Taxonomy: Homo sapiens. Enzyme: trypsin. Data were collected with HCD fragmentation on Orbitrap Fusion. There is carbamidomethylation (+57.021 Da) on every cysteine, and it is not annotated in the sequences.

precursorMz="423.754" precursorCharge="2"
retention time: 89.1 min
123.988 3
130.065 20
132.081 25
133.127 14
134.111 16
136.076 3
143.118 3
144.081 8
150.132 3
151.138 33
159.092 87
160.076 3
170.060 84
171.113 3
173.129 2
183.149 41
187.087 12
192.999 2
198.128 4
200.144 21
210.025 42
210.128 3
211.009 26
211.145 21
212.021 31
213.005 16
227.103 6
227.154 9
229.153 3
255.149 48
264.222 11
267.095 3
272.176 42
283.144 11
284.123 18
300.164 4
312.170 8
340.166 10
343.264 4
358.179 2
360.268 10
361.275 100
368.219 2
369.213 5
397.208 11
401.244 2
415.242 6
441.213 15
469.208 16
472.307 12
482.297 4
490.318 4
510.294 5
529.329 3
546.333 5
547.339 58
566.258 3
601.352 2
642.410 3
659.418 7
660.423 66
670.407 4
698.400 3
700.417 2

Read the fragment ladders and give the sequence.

Converting the precursor at m/z 423.754 (2+) to neutral mass gives 845.493 Da.

From a start of water plus a proton (19.018), the y ions read from the C-terminal end:
y1 151.138: +132.120 = K(+4.03)
y2 264.222: +113.084 = L/I
y3 361.275: +97.053 = P
y4 490.318: +129.043 = E
y5 547.339: +57.021 = G
y6 660.423: +113.084 = L/I
Interval from the last y ion to the full peptide (MH+): 186.08 = W

We match the spectrum to WLGEPIK(+4.03), calculated mass 845.495 Da. Telling L from I takes more than these masses.

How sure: high, 99%
Marked peaks: 361.28 y3, 159.09 immonium W, 660.42 y6, 547.34 y5, 272.18 a2, 183.15 PI-28 internal, 151.14 y1, 211.15 PI internal, 284.12 GEP internal, 134.11 y1-17, 133.13 y1-18, 472.31 y4-18, 397.21 LGEP internal, 264.22 y2, 415.24 precursor-17(2+), 227.10 EP internal, 343.26 y3-18, 490.32 y4, 171.11 LG internal, 143.12 LG-28 internal, 529.33 y5-18, 642.41 y6-18